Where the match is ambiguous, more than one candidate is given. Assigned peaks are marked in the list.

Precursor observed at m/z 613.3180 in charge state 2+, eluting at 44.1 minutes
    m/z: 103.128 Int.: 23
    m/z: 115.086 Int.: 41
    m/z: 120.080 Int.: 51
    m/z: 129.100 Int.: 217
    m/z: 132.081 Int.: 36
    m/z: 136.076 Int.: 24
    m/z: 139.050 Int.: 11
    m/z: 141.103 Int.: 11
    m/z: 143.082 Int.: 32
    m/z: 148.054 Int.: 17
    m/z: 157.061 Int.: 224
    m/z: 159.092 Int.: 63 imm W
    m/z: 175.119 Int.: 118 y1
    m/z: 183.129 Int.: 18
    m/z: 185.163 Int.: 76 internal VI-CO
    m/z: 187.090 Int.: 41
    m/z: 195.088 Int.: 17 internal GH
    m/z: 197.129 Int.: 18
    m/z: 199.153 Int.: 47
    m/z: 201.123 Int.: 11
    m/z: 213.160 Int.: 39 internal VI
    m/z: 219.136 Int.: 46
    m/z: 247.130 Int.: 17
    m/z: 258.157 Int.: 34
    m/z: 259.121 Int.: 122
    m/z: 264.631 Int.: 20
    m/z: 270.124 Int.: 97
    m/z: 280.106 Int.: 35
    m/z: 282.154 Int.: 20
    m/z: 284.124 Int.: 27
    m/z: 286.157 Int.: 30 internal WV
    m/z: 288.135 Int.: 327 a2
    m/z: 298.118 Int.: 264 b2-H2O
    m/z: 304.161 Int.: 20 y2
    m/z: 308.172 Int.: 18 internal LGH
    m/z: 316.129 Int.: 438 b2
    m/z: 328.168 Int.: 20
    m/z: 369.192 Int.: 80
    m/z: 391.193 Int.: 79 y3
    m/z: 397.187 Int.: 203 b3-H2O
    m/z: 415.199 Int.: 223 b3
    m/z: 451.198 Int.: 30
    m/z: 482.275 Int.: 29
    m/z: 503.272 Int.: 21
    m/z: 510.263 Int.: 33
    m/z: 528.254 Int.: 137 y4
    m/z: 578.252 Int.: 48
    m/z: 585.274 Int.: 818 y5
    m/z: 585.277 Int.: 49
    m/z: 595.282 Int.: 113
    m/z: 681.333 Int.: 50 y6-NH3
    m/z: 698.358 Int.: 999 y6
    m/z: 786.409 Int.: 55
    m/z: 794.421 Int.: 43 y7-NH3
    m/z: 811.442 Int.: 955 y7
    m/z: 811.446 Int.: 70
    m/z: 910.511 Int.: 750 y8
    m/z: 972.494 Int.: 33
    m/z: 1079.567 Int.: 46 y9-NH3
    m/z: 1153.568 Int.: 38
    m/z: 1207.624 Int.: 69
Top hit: EWVILGHSER (confidence 99%)
Modifications: none; Formula: C55H84N16O16; Mass error: -3.0 ppm; Bonds covered: 8 of 9; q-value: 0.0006; Measured neutral mass: 1224.621 Da; Cleavage: one end was not made by the enzyme; Residues the ladder does not order: E1-W2

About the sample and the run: Digestion protease: trypsin.